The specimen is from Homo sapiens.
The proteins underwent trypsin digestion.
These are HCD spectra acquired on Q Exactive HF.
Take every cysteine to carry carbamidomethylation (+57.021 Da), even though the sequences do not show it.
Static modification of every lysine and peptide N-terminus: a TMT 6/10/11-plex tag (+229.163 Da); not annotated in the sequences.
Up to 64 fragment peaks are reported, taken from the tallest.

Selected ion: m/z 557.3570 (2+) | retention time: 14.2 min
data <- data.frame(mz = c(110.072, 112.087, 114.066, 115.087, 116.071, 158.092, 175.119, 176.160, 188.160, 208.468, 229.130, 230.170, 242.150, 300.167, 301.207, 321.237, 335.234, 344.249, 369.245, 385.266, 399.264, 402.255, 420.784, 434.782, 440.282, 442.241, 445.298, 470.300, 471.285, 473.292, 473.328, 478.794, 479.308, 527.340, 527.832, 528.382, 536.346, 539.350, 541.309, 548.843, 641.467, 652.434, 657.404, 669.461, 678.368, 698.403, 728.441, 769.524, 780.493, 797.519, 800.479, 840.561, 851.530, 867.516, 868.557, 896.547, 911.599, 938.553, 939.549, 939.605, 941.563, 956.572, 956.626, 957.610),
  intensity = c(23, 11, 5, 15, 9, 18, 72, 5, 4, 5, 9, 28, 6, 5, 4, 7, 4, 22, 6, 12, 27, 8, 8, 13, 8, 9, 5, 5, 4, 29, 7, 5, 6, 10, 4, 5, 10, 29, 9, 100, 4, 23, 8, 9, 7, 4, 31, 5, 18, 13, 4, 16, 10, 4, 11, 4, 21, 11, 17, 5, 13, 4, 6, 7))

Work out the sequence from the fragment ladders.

The neutral mass of the precursor (m/z 557.3570, 2+) is 1112.699 Da.

y-ion series, C-terminus onward, starting at 19.018 (water plus a proton):
y1 175.119: +156.101 = R
y(n) 657.404: +482.285 = a gap, not read here
y(n) 728.441: +71.037 = A
From: last y ion; to: whole peptide (MH+); difference: 385.27 = R with the terminal +229.16

b series, read from the N-terminus, starting from a proton (1.007):
b(n) 669.461: +668.454 = a gap, not read here
b(n) 797.519: +128.058 = Q
b(n) 868.557: +71.038 = A
Delta mass, final b ion to full peptide (MH+ minus water): 227.14 = a gap, perhaps A + R, or L/I + N, or Q + V

Between the cleavages of b 669.461 and y 657.404, by the precursor mass: 212.15 = a gap, perhaps L/I + V
Between the cleavages of b 868.557 and y 175.119, by the precursor mass: 71.04 = A

From these steps alone: RA[gap 212.15]QAAR.

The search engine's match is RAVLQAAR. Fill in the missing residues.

VL weighs 212.152, for the gap of 212.15.
Total: 1112.698 Da calculated, 1112.699 Da from the precursor.

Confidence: 0.98
Fragment matches: R-17 immonium 112.087, y1-17 158.092, y1 175.119, y2-17 229.130, intact tag 230.170, internal LQ 242.150, y3-17 300.167, b4^2 335.234, b5^2 399.264, b6^2 434.782, b2-17 440.282, b7^2 470.300, a3 528.382, b3-17 539.350, y5-17 541.309, precursor-17^2 548.843, a4 641.467, b4-17 652.434, y6 657.404, b4 669.461, y7 728.441, a5 769.524, b5-17 780.493, b5 797.519, a6 840.561, b6-17 851.530, b6 868.557